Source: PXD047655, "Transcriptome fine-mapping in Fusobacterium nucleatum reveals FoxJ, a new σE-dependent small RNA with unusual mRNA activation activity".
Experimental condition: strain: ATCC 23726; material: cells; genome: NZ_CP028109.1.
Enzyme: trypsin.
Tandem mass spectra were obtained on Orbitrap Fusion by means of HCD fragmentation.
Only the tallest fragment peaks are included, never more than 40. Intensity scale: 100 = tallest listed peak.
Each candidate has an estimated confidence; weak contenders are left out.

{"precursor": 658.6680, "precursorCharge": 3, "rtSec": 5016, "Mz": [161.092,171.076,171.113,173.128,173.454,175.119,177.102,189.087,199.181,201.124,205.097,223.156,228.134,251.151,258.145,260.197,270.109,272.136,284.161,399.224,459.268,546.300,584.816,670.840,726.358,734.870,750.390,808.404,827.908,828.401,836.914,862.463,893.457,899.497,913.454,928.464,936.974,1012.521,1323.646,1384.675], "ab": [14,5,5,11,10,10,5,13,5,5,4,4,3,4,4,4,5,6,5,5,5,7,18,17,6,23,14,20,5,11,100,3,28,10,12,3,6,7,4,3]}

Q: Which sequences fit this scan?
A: TSIGFQGDRVYGFSGINR (confidence 0.99)

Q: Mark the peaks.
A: 161.09 [a2], 171.08 [b2-H2O], 171.11 [IG internal], 173.13 [SI-CO internal], 175.12 [y1], 177.10 [GF-CO internal], 189.09 [b2], 201.12 [SI internal], 205.10 [GF internal], 228.13 [IN internal], 258.15 [SIG internal], 272.14 [y2-NH3], 284.16 [b3-H2O], 459.27 [y4], 546.30 [y5], 584.82 [y10²⁺], 670.84 [y12²⁺], 726.36 [y13-NH3²⁺], 734.87 [y13²⁺], 750.39 [y7], 808.40 [y14²⁺], 827.91 [y15-H2O²⁺], 828.40 [y15-NH3²⁺], 836.91 [y15²⁺], 893.46 [y16²⁺], 913.45 [y8], 928.46 [y17-NH3²⁺], 936.97 [y17²⁺], 1012.52 [y9], 1323.65 [y12-NH3]